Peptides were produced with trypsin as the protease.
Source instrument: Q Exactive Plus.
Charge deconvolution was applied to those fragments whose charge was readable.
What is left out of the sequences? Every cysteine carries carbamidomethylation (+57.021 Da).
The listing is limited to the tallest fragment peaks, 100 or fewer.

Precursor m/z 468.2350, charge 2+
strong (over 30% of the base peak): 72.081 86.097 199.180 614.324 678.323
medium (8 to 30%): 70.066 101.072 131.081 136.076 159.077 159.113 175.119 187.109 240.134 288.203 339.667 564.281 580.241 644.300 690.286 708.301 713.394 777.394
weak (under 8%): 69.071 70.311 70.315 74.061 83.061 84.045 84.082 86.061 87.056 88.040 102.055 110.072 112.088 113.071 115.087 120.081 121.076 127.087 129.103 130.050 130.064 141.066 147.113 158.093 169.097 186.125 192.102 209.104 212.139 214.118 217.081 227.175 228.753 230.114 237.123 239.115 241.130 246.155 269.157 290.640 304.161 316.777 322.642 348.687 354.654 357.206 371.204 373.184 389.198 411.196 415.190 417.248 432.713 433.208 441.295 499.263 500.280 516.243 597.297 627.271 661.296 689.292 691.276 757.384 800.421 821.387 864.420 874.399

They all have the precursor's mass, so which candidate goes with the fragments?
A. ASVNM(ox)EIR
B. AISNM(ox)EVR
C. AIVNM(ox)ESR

The peptide is ASVNM(ox)EIR (A). Matched b and y ions: 11 for A, 3 for B and 3 for C.

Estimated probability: 99%
Fragment matches: 72.081 immonium V, 84.045 immonium E-H2O, 86.097 immonium L/I, 87.056 immonium N, 102.055 immonium E, 112.088 immonium R-NH3, 131.081 a(2), 141.066 b(2)-H2O, 158.093 y(1)-NH3, 159.077 b(2), 159.113 internal SV-CO, 169.097 internal SV-H2O, 175.119 y(1), 186.125 internal VN-CO, 187.109 internal SV, 214.118 internal VN, 240.134 b(3)-H2O, 288.203 y(2), 339.667 y(5)^2+, 389.198 y(6)^2+, 417.248 y(3), 432.713 y(7)^2+, 500.280 y(4)-CH4SO, 564.281 y(4), 614.324 y(5)-CH4SO, 661.296 y(5)-NH3, 678.323 y(5), 713.394 y(6)-CH4SO, 777.394 y(6), 800.421 y(7)-CH4SO, 864.420 y(7)